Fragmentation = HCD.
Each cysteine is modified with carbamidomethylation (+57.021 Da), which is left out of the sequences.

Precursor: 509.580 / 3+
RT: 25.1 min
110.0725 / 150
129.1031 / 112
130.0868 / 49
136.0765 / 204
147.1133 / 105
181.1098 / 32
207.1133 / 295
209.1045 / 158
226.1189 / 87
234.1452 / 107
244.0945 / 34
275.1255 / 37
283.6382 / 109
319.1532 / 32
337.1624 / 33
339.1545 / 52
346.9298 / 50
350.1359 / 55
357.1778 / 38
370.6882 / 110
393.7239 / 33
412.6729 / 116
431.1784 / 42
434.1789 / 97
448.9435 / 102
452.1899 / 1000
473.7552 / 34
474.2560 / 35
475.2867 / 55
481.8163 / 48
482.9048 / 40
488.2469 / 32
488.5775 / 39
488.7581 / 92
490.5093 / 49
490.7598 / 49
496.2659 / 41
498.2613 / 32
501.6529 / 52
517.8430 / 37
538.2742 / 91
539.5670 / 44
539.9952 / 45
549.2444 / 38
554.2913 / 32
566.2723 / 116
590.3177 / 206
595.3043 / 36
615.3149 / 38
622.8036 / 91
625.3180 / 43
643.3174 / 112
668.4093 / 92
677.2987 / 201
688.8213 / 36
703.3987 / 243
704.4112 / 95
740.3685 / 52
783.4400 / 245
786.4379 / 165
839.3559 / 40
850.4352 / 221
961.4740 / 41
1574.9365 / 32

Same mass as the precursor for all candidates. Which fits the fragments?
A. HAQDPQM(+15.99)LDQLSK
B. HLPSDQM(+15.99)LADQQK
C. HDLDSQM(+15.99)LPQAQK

A, HAQDPQM(+15.99)LDQLSK. A count of matched b and y ions gives 15 for A, 1 for B and 1 for C.

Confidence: firm, 99%
Labelled peaks:
| m/z | ion |
|---|---|
| 110.0725 | Imm-H |
| 129.1031 | y1-H2O |
| 130.0868 | y1-NH3 |
| 147.1133 | y1 |
| 181.1098 | a2 |
| 209.1045 | b2 |
| 226.1189 | int(PQ) |
| 234.1452 | y2 |
| 244.0945 | int(QD) |
| 275.1255 | b5²⁺ |
| 319.1532 | b3-H2O |
| 337.1624 | b3 |
| 339.1545 | b6²⁺ |
| 357.1778 | int(LDQ) |
| 412.6729 | b7²⁺ |
| 434.1789 | b4-H2O |
| 452.1899 | b4 |
| 475.2867 | y4 |
| 488.2469 | precursor-CH4SO³⁺ |
| 488.5775 | precursor-CH4SO³⁺ 13C |
| 538.2742 | y9²⁺ |
| 549.2444 | b5 |
| 590.3177 | y5 |
| 677.2987 | b6 |
| 703.3987 | y6 |
| 786.4379 | y7-CH4SO |
| 850.4352 | y7 |
| 961.4740 | y8-NH3 |